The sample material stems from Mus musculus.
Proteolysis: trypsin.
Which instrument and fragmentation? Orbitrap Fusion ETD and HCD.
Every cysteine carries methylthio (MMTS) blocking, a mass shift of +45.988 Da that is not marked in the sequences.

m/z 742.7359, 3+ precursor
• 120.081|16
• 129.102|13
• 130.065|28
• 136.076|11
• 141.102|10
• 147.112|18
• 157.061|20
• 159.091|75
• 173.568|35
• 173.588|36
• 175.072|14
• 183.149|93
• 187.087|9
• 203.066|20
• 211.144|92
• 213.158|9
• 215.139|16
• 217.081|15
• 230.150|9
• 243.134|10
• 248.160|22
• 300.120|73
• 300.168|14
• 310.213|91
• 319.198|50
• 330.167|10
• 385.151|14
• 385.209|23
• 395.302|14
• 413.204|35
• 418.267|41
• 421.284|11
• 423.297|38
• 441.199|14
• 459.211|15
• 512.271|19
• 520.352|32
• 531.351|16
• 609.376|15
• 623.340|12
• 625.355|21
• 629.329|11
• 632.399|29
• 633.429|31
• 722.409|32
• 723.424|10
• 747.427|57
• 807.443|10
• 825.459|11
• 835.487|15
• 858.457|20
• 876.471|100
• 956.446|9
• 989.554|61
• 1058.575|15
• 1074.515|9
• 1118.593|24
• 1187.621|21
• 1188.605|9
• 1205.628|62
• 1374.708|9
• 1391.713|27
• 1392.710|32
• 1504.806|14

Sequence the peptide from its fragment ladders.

The precursor, m/z 742.7359 with charge state 3+, has neutral mass 2225.186 Da.

y-ion series, C-terminus onward, starting at 19.018 (water plus a proton):
y1 147.112: +128.094 = K
y2 248.160: +101.048 = T
y3 319.198: +71.038 = A
y4 418.267: +99.069 = V
y5 531.351: +113.084 = L/I
y6 632.399: +101.048 = T
y7 747.427: +115.028 = D
y8 876.471: +129.044 = E
y9 989.554: +113.083 = L/I
y10 1118.593: +129.039 = E
y11 1205.628: +87.035 = S
y12 1391.713: +186.085 = W
Last y ion to whole peptide (MH+): 834.48 = a gap of unknown composition

Reading the b ions from the N-terminus, with a proton (1.007) as the start:
b2 203.066: +202.059 = possibly A + M, or D + S
b3 300.120: +97.054 = P
b4 413.204: +113.084 = L/I
b6 623.340: +210.136 = possibly L/I + P
b7 722.409: +99.069 = V
b8 835.487: +113.078 = L/I

Reading, N- to C-terminus: {202.059}PL{210.136}VLWSELEDTLVATK (unresolved stretches are given as masses). Any L could be I.

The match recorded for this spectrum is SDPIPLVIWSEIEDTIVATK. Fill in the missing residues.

The gap of 202.059 is SD, calculated 202.059.
The gap of 210.136 is PL, calculated 210.137.
Total: 2225.183 Da calculated, 2225.186 Da from the precursor.

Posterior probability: 0.99
Matched peaks: 129.102 is y1-H2O, 147.112 is y1, 159.091 is imm W, 175.072 is a2, 183.149 is internal-PI-CO, 203.066 is b2, 211.144 is internal-PI, 213.158 is internal-LV, 215.139 is internal-TI, 217.081 is internal-SE, 230.150 is y2-H2O, 243.134 is internal-EI, 248.160 is y2, 300.120 is b3, 310.213 is internal-PLV, 319.198 is y3, 330.167 is internal-SEI, 385.209 is a4, 413.204 is b4, 418.267 is y4, 421.284 is internal-PIPL, 423.297 is internal-IPLV, 459.211 is internal-SEIE, 520.352 is internal-PIPLV, 531.351 is y5, 609.376 is internal-PLVIW, 623.340 is b6, 632.399 is y6, 722.409 is b7, 747.427 is y7, 835.487 is b8, 858.457 is y8-H2O, 876.471 is y8, 989.554 is y9, 1118.593 is y10, 1187.621 is y11-H2O, 1188.605 is y11-NH3, 1205.628 is y11, 1391.713 is y12, 1392.710 is y12 iso1